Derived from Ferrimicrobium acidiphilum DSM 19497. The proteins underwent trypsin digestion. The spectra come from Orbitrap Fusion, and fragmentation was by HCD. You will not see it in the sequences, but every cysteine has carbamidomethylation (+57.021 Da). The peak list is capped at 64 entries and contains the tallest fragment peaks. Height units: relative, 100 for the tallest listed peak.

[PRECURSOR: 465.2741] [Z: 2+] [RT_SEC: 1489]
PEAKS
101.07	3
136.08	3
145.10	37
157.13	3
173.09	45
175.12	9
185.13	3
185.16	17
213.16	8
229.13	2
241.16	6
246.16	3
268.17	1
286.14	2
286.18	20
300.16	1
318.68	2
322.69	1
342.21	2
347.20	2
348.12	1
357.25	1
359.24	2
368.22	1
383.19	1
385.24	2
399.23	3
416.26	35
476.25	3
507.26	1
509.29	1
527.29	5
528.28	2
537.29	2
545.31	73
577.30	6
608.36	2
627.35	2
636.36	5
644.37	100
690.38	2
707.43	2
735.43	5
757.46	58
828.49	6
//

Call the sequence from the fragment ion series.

Converting the precursor at m/z 465.2741 (2+) to neutral mass gives 928.534 Da.

y series, C-terminal residue first, counted from water plus a proton (19.018):
y1 175.12: +156.10 = R
y2 246.16: +71.04 = A
y3 359.24: +113.08 = L/I
y4 416.26: +57.02 = G
y5 545.31: +129.05 = E
y6 644.37: +99.06 = V
y7 757.46: +113.09 = L/I
y8 828.49: +71.03 = A
The whole peptide (MH+) lies 101.05 above the last y ion, matching T

b ladder (N-terminus first), start = proton (1.007):
b2 173.09: +172.08 = a mass that would fit A + T
b3 286.18: +113.09 = L/I
b4 385.24: +99.06 = V

The sequence assigned to this spectrum is TAIVEGLAR, and its computed mass is 928.534 Da. Telling L from I takes more than these masses.

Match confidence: high
Peak assignments:
- y1, 175.12
- y2, 246.16
- y3, 359.24
- y4, 416.26
- y5, 545.31
- y6, 644.37
- y6^2, 322.69
- y7, 757.46
- y8, 828.49
- b2, 173.09
- b3, 286.18
- b4, 385.24
- y2-17, 229.13
- y4-17, 399.23
- y5-18, 527.29
- y6-17, 627.35
- b3-18, 268.17
- a2, 145.10
- a4, 357.25
- internal-AI-28, 157.13
- internal-AI, 185.13
- internal-IV-28, 185.16
- internal-IV, 213.16
- internal-VEG, 286.14
- internal-EGL, 300.16
Likely co-fragmented peptide: RHGSVVVYDSALTETAR/4 at m/z 465.99, with y3 347.20, y4 476.25, b5 537.29, y5 577.30, b6 636.36, y6 690.38, b7 735.43